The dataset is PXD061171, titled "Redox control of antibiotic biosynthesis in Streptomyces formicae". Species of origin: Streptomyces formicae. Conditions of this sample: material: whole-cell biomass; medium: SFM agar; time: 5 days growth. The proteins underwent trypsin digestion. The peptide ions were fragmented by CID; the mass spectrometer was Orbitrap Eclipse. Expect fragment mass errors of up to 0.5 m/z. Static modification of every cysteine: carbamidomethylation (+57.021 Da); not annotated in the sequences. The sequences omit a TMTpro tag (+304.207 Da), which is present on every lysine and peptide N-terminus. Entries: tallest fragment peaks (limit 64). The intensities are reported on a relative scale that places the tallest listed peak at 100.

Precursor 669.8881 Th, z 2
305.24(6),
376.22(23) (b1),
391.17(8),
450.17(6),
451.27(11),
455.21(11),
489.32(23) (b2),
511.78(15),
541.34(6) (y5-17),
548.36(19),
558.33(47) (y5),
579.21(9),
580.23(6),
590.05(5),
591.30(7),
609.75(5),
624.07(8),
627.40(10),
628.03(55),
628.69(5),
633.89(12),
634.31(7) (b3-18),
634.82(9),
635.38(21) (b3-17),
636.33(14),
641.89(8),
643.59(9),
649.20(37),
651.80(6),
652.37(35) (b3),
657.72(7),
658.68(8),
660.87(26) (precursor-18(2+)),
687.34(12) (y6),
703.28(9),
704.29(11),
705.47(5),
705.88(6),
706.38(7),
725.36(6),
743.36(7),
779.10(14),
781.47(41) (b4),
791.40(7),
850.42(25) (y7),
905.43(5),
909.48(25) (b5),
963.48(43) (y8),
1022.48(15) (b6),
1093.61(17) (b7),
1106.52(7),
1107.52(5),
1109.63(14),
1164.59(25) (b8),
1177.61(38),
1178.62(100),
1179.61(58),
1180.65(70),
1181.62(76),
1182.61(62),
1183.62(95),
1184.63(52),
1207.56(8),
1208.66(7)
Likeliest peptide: ALYEQLAAR - very high, 99%
PTMs: only the fixed ones | Molecular formula: C54[13C]7H100N14[15N]2O17 | Precursor error: -0.9 ppm | Explained intensity: 29% | Backbone bonds with an ion: 8 of 8 | Protein: Putative esterase (KY5_6090, A0A291QHS9) | Precursor neutral mass: 1337.762 Da